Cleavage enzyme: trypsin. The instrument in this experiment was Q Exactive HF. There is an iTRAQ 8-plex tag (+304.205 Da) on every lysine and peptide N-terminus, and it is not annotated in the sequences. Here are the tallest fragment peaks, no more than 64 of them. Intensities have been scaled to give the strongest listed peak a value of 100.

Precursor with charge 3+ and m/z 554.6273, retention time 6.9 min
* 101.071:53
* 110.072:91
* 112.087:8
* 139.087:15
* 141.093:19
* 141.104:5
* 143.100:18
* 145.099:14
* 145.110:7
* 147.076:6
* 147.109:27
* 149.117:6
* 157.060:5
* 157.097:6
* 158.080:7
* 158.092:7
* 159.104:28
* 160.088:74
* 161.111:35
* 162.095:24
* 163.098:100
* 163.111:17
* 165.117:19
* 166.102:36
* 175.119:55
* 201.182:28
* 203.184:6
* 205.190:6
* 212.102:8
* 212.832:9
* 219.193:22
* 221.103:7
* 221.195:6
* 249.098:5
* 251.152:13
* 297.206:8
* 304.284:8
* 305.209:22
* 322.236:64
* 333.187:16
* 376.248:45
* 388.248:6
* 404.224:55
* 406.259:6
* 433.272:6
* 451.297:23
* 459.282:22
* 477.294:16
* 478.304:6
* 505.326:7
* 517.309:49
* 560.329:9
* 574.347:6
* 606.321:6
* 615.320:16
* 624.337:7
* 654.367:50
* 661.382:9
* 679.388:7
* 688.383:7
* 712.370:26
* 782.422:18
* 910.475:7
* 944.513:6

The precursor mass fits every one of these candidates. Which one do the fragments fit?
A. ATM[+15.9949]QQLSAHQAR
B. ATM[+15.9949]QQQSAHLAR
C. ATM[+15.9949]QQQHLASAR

Choice C, ATM[+15.9949]QQQHLASAR.

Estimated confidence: 99%
Explained peaks:
imm(Q)	101.071
imm(H)	110.072
imm(R-NH3)	112.087
y1-NH3	158.092
y1	175.119
tag ion	305.209
y3	333.187
b1	376.248
y4	404.224
b2-H2O	459.282
b2	477.294
y5	517.309
b3-CH4SO	560.329
b3-H2O	606.321
b3	624.337
y6	654.367
y7	782.422
y8	910.475
b6-CH4SO	944.513